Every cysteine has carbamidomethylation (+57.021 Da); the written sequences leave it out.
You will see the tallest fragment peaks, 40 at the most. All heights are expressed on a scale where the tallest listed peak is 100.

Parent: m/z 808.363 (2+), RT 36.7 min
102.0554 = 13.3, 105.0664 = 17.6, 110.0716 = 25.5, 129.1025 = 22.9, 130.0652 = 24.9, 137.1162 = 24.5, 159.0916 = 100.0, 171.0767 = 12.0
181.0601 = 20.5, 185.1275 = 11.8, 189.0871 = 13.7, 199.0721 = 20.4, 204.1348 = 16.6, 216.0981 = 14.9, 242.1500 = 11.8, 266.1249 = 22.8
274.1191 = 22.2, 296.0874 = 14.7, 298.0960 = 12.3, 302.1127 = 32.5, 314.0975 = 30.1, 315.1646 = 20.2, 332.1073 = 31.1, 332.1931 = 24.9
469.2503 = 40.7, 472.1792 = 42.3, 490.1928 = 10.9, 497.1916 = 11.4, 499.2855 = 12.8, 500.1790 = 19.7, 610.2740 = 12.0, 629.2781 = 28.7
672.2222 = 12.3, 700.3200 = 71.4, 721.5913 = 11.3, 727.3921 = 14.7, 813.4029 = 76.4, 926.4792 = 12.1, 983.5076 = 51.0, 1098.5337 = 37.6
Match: ESDWDGIIACHQGK - 99%
Mods: only the fixed ones; Calculated monoisotopic mass: 1614.7097 Da; Share of listed intensity explained: 76%; Backbone bonds with an ion: 10 of 13; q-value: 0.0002; Protein's organism: Homo sapiens; Neutral mass: 1614.711 Da; Order taken from the database: E1-D3, G13-K14
Explained peaks:
102.0554 → a1
110.0716 → Imm-H
129.1025 → y1-H2O
159.0916 → Imm-W
185.1275 → internal IA
189.0871 → a2
199.0721 → b2-H2O
204.1348 → y2
266.1249 → internal HQ
274.1191 → internal DW-CO
298.0960 → internal CH
302.1127 → internal DW
314.0975 → b3-H2O
315.1646 → y3-NH3
332.1073 → b3
332.1931 → y3
469.2503 → y4
497.1916 → internal ACHQ
500.1790 → b4-H2O
629.2781 → y5
672.2222 → b6-H2O
700.3200 → y6
813.4029 → y7
926.4792 → y8
983.5076 → y9
1098.5337 → y10

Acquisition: The sample is from Homo sapiens. Recorded for this sample: strain: HEK293T; material: nuclear extract pull-down; extract: mononucleosome pull-down, in-gel digest; bait: H2AK119ub1 mononucleosome and unmodified H2A mononucleosome mixed. The digestion used trypsin. The peptide ions were fragmented by HCD; the mass spectrometer was Q Exactive.